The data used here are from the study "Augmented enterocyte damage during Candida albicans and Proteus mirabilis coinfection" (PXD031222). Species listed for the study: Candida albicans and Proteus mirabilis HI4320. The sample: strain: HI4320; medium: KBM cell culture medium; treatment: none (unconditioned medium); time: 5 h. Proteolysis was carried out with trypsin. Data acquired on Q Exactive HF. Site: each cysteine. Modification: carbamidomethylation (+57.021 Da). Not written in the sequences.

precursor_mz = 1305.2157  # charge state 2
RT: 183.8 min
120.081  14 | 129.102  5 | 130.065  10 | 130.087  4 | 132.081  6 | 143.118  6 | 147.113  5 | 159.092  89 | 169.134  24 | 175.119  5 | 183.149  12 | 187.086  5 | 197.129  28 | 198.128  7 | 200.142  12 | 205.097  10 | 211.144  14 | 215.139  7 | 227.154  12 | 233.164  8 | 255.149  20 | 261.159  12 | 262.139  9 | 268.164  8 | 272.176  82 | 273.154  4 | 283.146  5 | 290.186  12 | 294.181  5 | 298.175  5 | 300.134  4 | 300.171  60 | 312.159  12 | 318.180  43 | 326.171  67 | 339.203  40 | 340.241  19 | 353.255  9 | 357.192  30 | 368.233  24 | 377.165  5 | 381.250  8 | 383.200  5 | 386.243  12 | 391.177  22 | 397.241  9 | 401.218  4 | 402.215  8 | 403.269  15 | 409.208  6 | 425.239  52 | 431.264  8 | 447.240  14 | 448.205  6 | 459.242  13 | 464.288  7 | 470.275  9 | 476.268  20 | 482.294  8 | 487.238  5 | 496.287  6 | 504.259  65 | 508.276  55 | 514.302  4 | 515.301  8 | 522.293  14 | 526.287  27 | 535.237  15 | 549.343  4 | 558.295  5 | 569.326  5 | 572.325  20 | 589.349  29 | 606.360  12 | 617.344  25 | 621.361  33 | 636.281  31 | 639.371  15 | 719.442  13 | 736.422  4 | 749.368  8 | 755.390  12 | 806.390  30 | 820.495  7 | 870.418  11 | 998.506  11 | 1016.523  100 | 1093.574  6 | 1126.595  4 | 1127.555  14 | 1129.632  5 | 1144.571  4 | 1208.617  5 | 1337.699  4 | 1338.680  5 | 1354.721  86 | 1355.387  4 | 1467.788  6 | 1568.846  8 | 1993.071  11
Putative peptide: WLFGIPVEVTIPLQPLGITSADDK
Match confidence: 99%
Other candidates: none in contention
Modifications: none
Molecular formula: C123H193N27O35
Monoisotopic mass: 2608.4152 Da
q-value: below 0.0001
From protein: Signal sensing protein (PMI2841, B4EZ81)
Residues: 114-137
Labelled peaks: [(120.081, "F immonium"), (129.102, "y1-H2O"), (130.087, "y1-NH3"), (147.113, "y1"), (159.092, "W immonium"), (169.134, "PV-CO internal"), (183.149, "IP-CO internal"), (197.129, "PV internal"), (205.097, "FG internal"), (211.144, "IP internal"), (215.139, "TI internal"), (233.164, "LF-CO internal"), (261.159, "LF internal"), (262.139, "y2"), (268.164, "GIP internal"), (272.176, "a2"), (300.171, "b2"), (318.180, "LFG internal"), (326.171, "PVE internal"), (339.203, "PLQ internal"), (377.165, "y3"), (381.250, "PLGI internal"), (425.239, "PVEV internal"), (431.264, "LFGI internal"), (447.240, "b3"), (448.205, "y4"), (476.268, "a4"), (482.294, "PLGIT internal"), (504.259, "b4"), (526.287, "PVEVT internal"), (535.237, "y5"), (569.326, "PLGITS internal"), (589.349, "a5"), (606.360, "PLQPLG internal"), (617.344, "b5"), (636.281, "y6"), (639.371, "PVEVTI internal"), (749.368, "y7"), (806.390, "y8"), (998.506, "y10-H2O"), (1016.523, "y10"), (1127.555, "y11-NH3"), (1144.571, "y11"), (1337.699, "y13-NH3"), (1354.721, "y13"), (1467.788, "y14"), (1568.846, "y15"), (1993.071, "y19")]